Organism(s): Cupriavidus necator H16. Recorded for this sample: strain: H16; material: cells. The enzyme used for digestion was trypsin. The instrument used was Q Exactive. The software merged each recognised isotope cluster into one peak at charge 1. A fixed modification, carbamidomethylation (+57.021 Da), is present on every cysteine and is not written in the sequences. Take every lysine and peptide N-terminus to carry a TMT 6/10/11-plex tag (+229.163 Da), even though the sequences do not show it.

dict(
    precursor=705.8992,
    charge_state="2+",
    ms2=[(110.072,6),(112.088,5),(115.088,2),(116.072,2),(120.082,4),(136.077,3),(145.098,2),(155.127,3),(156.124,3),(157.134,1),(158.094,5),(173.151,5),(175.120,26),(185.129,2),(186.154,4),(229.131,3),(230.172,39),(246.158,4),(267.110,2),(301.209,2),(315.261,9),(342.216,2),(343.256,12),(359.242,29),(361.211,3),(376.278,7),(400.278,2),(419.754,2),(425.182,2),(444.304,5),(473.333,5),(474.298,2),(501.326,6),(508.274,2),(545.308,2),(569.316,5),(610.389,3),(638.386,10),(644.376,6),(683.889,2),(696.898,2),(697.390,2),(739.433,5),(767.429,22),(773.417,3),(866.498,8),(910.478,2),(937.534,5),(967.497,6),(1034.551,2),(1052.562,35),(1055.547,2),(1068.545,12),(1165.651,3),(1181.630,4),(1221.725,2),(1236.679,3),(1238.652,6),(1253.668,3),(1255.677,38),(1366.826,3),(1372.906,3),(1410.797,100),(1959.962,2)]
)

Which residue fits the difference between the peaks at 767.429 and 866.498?
For a gap of 99.069, the match is valine (V), with residue mass 99.068.

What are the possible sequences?
LTGHEVADLAR
Estimated confidence: 0.99
Close rivals: none

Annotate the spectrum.
- y1, 175.12
- y2, 246.16
- y3, 359.24
- y5, 545.31
- y6, 644.38
- y7, 773.42
- y8, 910.48
- y9, 967.50
- y10, 1068.55
- b1, 343.26
- b2, 444.30
- b3, 501.33
- b4, 638.39
- b5, 767.43
- b6, 866.50
- b7, 937.53
- b8, 1052.56
- b9, 1165.65
- b10, 1236.68
- y1-NH3, 158.09
- y2-NH3, 229.13
- y3-NH3, 342.22
- b8-H2O, 1034.55
- a1, 315.26
- a3, 473.33
- a4, 610.39
- a5, 739.43
- p-H2O²⁺, 696.90
- p-NH3²⁺, 697.39
- p, 1410.80
- int. LA-CO, 157.13
- int. LA, 185.13
- int. HE, 267.11
- int. TGHE, 425.18
- imm(H), 110.07
- imm(R-NH3), 112.09
- whole tag, 230.17

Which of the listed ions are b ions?
b1, b2, b3, b4, b5, b6, b7, b8, b9 and b10.